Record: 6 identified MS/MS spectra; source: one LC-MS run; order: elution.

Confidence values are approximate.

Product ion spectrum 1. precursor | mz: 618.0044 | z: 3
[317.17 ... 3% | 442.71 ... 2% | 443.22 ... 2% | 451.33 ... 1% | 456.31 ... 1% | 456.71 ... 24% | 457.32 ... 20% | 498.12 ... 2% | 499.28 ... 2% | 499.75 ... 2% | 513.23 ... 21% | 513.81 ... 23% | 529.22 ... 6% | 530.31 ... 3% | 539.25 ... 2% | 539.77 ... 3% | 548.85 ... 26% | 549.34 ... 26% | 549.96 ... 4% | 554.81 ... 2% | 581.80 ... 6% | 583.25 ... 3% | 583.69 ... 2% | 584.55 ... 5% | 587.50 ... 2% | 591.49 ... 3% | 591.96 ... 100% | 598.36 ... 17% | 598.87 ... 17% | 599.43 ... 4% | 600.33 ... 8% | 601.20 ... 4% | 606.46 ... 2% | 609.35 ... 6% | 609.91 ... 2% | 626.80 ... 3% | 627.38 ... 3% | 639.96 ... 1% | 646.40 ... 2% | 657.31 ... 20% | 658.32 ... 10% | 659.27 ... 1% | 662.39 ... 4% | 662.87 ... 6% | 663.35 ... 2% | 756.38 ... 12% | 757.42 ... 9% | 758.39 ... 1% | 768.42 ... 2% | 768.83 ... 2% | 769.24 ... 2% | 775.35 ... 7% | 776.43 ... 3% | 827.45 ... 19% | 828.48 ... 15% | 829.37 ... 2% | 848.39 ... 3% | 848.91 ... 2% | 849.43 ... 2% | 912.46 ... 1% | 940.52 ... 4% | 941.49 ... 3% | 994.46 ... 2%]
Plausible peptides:
1. (+304.21)-QAAAEHLAVGAPDAAR: high
Backbone bonds with an ion: 9 of 15; Protein match: Cys-tRNA(Pro) deacylase YbaK (KY5_7030, A0A291QKF2)
Labelled peaks: 317.17 y3; 456.71 b6^2+; 513.23 b7^2+; 529.22 y5; 548.85 b8^2+; 583.25 y6-NH3; 598.36 b9^2+; 600.33 y6; 626.80 b10^2+; 646.40 b4; 657.31 y7; 658.32 y7 isotope; 662.39 b11^2+; 756.38 y8; 768.42 b13^2+; 775.35 b5; 776.43 b5 isotope; 827.45 y9; 940.52 y10

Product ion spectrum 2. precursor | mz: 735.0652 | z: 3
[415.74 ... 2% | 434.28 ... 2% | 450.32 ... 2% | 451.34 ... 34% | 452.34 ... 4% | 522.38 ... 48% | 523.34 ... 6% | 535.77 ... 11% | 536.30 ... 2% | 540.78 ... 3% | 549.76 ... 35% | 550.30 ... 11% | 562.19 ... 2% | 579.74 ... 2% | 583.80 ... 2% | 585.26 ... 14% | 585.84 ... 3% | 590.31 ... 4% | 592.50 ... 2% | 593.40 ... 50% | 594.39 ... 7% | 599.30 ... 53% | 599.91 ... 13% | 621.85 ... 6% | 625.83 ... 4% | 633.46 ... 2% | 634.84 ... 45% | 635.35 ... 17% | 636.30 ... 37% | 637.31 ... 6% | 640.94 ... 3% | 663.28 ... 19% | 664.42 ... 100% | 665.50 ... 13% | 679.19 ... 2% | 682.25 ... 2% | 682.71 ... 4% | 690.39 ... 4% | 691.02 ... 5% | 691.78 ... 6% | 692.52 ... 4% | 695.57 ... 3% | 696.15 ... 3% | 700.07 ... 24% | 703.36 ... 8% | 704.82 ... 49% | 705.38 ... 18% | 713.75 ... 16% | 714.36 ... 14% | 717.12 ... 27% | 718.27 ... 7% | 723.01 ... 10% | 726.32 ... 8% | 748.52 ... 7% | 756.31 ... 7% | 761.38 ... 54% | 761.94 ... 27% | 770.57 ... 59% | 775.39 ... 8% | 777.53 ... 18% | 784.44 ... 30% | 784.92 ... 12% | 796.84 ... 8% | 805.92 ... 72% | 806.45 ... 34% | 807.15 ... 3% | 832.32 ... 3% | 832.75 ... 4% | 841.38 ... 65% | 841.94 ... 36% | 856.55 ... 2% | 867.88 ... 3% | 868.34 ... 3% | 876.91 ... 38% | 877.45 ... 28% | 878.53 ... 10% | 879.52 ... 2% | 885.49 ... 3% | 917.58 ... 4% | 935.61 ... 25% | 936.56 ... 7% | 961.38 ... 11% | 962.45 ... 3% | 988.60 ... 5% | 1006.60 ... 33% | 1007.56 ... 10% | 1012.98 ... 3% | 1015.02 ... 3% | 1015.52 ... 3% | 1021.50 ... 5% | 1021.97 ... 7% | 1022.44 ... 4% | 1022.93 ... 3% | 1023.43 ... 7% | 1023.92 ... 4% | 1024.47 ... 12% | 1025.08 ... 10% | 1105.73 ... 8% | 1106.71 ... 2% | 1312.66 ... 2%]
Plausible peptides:
1. (+304.21)-ESDHGMHVAGTIAAAK(+304.21): high
Backbone bonds with an ion: 12 of 15; Protein match: Secreted subtilisin-like protease (KY5_1732, A0A291Q4P7)
Labelled peaks: 451.34 y1; 452.34 y1 isotope; 522.38 y2; 523.34 y2 isotope; 549.76 b7^2+; 593.40 y3; 594.39 y3 isotope; 599.30 b8^2+; 621.85 y10^2+; 634.84 b9^2+; 636.30 b3; 637.31 b3 isotope; 663.28 b10^2+; 664.42 y4; 665.50 y4 isotope; 704.82 b11-H2O^2+; 713.75 b11^2+; 761.38 b12-H2O^2+; 770.57 b12^2+; 775.39 y13-H2O^2+; 777.53 y5; 784.44 y13^2+; 796.84 b13-H2O^2+; 805.92 b13^2+; 841.38 b14^2+; 876.91 b15^2+; 878.53 y6; 879.52 y6 isotope; 885.49 y15^2+; 917.58 y7-H2O; 935.61 y7; 936.56 y7 isotope; 961.38 b6; 962.45 b6 isotope; 1006.60 y8; 1007.56 y8 isotope; 1105.73 y9; 1106.71 y9 isotope

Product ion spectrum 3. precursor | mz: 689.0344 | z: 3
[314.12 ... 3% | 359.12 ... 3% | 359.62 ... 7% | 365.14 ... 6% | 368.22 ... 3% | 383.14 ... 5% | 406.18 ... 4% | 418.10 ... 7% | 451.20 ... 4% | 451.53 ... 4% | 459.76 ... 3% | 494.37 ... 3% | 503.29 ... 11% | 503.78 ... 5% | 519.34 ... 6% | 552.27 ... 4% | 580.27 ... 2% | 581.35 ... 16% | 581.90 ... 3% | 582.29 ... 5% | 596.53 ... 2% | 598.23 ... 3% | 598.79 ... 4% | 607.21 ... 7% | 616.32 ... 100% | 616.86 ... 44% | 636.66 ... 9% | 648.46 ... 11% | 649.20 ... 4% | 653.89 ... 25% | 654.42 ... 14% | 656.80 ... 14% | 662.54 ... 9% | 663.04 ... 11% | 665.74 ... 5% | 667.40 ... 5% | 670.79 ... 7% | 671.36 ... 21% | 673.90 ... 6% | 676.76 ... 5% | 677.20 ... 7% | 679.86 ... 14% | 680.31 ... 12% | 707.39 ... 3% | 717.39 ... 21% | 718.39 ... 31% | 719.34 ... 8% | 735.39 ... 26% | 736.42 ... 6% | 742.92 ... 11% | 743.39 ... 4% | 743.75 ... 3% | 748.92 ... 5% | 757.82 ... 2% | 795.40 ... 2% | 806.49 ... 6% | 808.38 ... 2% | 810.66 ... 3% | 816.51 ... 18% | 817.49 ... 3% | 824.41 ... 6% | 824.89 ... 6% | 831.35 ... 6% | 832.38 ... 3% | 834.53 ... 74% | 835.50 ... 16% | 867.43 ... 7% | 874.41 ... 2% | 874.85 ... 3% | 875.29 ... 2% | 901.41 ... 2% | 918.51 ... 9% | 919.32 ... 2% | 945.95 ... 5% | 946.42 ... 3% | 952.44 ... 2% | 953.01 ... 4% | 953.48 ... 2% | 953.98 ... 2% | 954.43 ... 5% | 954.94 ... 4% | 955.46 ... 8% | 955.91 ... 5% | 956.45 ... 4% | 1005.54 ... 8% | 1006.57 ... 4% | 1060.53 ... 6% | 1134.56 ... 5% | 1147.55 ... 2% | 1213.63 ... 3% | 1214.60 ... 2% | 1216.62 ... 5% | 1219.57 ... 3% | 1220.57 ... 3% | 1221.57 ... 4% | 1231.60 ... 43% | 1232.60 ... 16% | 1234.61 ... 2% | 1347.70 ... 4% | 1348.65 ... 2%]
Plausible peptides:
1. (+304.21)-TLESVPESSIHYTAAR: high
Backbone bonds with an ion: 11 of 15; Protein match: Serine/threonine-protein kinase PknG (KY5_2808, A0A291Q8I0)
Labelled peaks: 459.76 y8^2+; 503.29 y9^2+; 519.34 b2; 581.35 y5; 616.32 y11^2+; 648.46 b3; 656.80 y12-H2O^2+; 717.39 b4-H2O; 718.39 y6; 719.34 y6 isotope; 735.39 b4; 736.42 b4 isotope; 742.92 b11^2+; 816.51 b5-H2O; 817.49 b5-H2O isotope; 824.41 b12^2+; 834.53 b5; 835.50 b5 isotope; 918.51 y8; 919.32 y8 isotope; 1005.54 y9; 1006.57 y9 isotope; 1060.53 b7; 1134.56 y10; 1147.55 b8; 1216.62 b9-H2O; 1231.60 y11; 1232.60 y11 isotope; 1234.61 b9; 1347.70 b10; 1348.65 b10 isotope

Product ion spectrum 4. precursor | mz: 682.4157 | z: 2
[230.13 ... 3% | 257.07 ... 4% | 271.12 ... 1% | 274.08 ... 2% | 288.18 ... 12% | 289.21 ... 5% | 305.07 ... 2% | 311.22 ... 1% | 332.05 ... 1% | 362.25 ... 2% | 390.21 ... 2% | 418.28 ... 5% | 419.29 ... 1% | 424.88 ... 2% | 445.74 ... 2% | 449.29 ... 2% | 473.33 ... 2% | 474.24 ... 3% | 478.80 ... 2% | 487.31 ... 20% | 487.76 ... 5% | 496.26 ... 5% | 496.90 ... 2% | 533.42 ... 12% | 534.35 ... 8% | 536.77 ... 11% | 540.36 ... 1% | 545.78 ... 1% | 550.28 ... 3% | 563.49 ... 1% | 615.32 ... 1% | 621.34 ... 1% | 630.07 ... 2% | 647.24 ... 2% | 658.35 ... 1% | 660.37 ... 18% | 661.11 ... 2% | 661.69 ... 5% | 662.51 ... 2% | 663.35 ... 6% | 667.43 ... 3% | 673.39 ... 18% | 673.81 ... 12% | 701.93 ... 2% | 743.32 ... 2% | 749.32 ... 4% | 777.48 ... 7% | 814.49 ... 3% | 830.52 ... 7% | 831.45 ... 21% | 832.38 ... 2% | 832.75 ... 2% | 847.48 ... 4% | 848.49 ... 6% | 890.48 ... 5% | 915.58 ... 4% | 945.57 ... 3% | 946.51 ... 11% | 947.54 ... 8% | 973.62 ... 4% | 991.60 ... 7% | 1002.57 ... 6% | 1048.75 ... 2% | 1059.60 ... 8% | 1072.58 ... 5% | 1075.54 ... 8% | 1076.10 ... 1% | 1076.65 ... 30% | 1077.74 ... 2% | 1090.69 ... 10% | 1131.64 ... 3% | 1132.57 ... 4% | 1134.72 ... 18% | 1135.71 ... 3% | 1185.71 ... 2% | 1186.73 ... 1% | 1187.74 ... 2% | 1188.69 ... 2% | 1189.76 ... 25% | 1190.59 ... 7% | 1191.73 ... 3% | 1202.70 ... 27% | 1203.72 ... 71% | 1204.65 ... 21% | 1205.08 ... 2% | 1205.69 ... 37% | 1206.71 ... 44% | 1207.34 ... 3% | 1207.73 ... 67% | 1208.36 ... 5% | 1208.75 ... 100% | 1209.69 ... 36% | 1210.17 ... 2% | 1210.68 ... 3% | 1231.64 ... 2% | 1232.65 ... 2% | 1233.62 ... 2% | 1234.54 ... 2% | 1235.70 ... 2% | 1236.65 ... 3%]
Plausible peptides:
1. (+304.21)-GSTLNLTVVR: fairly high
Backbone bonds with an ion: 9 of 9; Protein match: D-alanyl-D-alanine dipeptidase (KY5_1125, A0A291Q3P6)
Labelled peaks: 257.07 y2-NH3; 362.25 b1; 449.29 b2; 474.24 y4; 550.28 b3; 663.35 b4; 673.39 prec-H2O^2+; 777.48 b5; 814.49 y7; 890.48 b6; 915.58 y8; 973.62 b7-H2O; 991.60 b7; 1002.57 y9; 1072.58 b8-H2O; 1090.69 b8; 1189.76 b9; 1190.59 b9 isotope

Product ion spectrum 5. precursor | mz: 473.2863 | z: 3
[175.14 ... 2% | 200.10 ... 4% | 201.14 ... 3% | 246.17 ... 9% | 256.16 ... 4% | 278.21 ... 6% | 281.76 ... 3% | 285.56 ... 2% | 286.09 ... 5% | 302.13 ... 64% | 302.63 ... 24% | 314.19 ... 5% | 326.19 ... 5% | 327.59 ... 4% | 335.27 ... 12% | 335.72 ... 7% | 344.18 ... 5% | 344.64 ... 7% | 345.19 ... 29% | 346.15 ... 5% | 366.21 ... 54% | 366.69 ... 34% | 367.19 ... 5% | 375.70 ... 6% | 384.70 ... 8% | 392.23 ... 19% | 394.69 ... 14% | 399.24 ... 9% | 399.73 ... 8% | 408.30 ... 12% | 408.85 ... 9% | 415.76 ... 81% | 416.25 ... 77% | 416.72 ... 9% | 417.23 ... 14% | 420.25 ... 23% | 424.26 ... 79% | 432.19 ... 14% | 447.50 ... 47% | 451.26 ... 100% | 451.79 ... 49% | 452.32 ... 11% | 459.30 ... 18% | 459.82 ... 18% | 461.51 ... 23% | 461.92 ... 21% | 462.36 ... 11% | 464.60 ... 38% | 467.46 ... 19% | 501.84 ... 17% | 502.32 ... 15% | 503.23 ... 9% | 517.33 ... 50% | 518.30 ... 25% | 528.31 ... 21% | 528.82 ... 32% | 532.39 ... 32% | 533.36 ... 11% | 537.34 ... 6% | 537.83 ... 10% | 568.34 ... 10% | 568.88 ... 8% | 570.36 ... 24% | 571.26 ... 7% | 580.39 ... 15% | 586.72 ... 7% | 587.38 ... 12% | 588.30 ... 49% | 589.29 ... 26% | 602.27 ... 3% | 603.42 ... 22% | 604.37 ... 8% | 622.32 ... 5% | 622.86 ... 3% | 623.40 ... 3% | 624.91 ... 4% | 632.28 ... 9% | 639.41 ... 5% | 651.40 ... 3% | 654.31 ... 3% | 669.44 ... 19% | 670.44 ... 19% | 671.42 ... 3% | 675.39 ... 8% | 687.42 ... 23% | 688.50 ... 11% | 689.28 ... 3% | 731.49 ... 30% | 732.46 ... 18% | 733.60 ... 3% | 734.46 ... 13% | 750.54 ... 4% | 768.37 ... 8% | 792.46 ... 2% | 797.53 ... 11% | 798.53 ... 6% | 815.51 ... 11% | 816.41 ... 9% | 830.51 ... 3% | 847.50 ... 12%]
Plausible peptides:
1. (+304.21)-NIAQVATAVAR: high
Backbone bonds with an ion: 9 of 10
Labelled peaks: 175.14 y1; 246.17 y2; 344.18 y7^2+; 345.19 y3; 399.24 y4-NH3 or y8-H2O^2+; 408.30 y8^2+; 415.76 b5^2+; 416.25 y4; 451.26 b6^2+; 467.46 prec-H2O^3+; 501.84 b7^2+; 517.33 y5; 532.39 b2; 533.36 b2 isotope; 537.34 b8^2+; 588.30 y6; 603.42 b3; 604.37 b3 isotope; 687.42 y7; 688.50 y7 isotope; 731.49 b4; 732.46 b4 isotope; 815.51 y8; 830.51 b5

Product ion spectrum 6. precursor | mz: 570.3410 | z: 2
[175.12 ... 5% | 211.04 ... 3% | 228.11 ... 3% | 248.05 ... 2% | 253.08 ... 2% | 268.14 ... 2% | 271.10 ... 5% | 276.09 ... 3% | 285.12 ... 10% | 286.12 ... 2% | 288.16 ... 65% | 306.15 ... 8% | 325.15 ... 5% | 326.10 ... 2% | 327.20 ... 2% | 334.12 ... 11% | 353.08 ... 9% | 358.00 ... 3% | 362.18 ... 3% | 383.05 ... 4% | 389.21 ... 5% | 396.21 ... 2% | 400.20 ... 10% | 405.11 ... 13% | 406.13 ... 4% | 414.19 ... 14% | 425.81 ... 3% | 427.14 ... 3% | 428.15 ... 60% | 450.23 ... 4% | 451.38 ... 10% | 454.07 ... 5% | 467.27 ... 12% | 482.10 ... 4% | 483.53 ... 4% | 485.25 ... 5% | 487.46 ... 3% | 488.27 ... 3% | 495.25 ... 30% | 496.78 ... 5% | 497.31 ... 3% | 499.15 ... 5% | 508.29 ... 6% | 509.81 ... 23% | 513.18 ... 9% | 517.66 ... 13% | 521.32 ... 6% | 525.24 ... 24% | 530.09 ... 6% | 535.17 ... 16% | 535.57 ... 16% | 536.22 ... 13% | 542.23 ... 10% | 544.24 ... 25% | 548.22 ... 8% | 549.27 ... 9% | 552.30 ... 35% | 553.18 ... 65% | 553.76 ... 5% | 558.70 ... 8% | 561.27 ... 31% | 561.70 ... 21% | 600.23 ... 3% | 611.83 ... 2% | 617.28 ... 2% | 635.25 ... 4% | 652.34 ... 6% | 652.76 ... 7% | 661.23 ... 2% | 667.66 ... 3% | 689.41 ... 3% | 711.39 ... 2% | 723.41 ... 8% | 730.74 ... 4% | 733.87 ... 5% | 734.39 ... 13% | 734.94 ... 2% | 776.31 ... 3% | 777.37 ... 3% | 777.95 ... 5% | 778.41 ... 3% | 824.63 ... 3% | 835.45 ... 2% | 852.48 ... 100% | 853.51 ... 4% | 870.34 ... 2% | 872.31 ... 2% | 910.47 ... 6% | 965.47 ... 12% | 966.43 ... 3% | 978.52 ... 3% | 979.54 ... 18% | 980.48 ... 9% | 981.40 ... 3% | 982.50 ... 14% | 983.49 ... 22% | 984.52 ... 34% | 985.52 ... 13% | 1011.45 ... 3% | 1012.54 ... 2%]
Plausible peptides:
1. (+304.21)-TVFAELR: fairly high
Backbone bonds with an ion: 5 of 6; Protein match: Transcriptional regulator, GntR family (KY5_1146c, A0A291Q3W4)
Labelled peaks: 175.12 y1; 271.10 y2-NH3; 288.16 y2; 400.20 y3-NH3; 561.27 prec-H2O^2+; 617.28 y5-H2O; 652.34 b3; 723.41 b4; 734.39 y6; 835.45 b5-NH3; 852.48 b5; 853.51 b5 isotope; 965.47 b6; 966.43 b6 isotope

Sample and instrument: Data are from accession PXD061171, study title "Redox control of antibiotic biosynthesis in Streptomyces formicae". The biological source of the sample is Streptomyces formicae. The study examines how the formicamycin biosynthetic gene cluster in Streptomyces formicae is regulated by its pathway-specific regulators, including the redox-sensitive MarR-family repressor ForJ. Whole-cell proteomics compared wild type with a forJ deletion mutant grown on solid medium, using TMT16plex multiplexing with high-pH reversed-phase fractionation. Sample details: material: whole-cell biomass; medium: SFM agar; time: 5 days growth. Enzyme used for proteolysis: trypsin. Mass spectrometer Orbitrap Eclipse, fragmentation CID. Fragment tolerance: 0.5 m/z.